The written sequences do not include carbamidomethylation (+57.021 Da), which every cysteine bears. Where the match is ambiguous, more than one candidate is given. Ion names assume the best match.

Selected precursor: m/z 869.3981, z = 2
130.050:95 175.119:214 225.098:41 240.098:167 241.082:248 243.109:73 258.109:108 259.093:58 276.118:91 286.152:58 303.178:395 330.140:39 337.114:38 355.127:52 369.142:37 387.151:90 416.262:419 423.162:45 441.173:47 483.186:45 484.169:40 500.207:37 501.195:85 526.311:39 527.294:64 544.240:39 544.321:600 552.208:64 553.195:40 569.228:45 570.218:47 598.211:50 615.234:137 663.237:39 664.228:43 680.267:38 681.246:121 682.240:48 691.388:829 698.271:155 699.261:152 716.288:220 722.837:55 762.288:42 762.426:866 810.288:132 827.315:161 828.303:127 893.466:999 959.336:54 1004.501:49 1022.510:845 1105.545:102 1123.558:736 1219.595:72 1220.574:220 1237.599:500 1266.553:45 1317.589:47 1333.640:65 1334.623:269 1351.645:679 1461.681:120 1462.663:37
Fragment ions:
175.119 y1 +R
303.178 y2 +Q
416.262 y3 +I
544.321 y4 +Q
691.388 y5 +F
762.426 y6 +A
893.466 y7 +M
1022.510 y8 +E
1123.558 y9 +T
1237.599 y10 +N
1351.645 y11 +N
130.050 b1 +(ac)-S
259.093 b2 +E
387.151 b3 +Q
501.195 b4 +N
615.234 b5 +N
716.288 b6 +T
286.152 y2-NH3
526.311 y4-H2O
527.294 y4-NH3
1004.501 y8-H2O
1105.545 y9-H2O
1219.595 y10-H2O
1220.574 y10-NH3
1333.640 y11-H2O
1334.623 y11-NH3
1461.681 y12-H2O
1462.663 y12-NH3
241.082 b2-H2O
369.142 b3-H2O
483.186 b4-H2O
484.169 b4-NH3
598.211 b5-NH3
698.271 b6-H2O
699.261 b6-NH3
827.315 b7-H2O
828.303 b7-NH3
959.336 b8-NH3
240.098 internal-EQ-H2O
243.109 internal-QN
258.109 internal-EQ
330.140 internal-NNT
First choice: (ac)-SEQNNTEMAFQIQR
Estimated confidence: 99%
Lower-ranked matches: none in contention
Calculated mass: 1736.7788 Da
Error: +1.6 ppm
Measured neutral mass: 1736.782 Da

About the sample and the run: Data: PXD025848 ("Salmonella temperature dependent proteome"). The material is from Salmonella enterica subsp. enterica serovar Typhimurium str. 14028S. Proteins were cut into peptides with trypsin. What were the spectra measured on? Q Exactive.